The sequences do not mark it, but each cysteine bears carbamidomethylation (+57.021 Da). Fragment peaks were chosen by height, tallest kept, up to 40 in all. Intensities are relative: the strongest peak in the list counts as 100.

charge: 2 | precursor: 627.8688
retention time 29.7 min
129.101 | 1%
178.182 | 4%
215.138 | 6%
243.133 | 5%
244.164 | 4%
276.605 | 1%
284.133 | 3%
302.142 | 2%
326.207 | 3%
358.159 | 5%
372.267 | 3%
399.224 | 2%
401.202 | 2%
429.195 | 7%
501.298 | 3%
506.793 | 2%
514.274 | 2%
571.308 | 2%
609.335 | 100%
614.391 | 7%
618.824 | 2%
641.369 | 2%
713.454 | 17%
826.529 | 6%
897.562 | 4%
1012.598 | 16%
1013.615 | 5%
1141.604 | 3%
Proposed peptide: LEDAIVIEKPK
Estimated confidence: 99%
Modifications: none | Elemental formula: C57H99N13O18 | Theoretical neutral mass: 1253.7231 Da | Bond coverage: 8 of 10 | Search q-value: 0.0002 | Protein: vesicle-fusing ATPase (Vps4, Q9Y162) | Species: Drosophila melanogaster
Interpreted peaks:
y2: 244.164
y3: 372.267
y4: 501.298
y5: 614.391
y6: 713.454
y7: 826.529
y8: 897.562
y9: 1012.598
y9^2+: 506.793
b2: 243.133
b3: 358.159
b4: 429.195
y1-H2O: 129.101
a2: 215.138
a4: 401.202
int. DAIV: 399.224

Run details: The sample was obtained from Drosophila melanogaster. Affinity purification coupled to mass spectrometry was used to identify proteins associated with four Polycomb Response Element DNA-binding factors (Combgap, Psq, Zeste and Adf1) in Drosophila. Nuclear extracts from S2 cells were immunoprecipitated with polyclonal antibodies against each factor or with non-immune rabbit IgG as a control, each in triplicate. Sample details: strain: S2 cells; material: nuclear extract; extract: immunoprecipitation eluate. The sample was digested using trypsin. Source instrument: Orbitrap Fusion Lumos.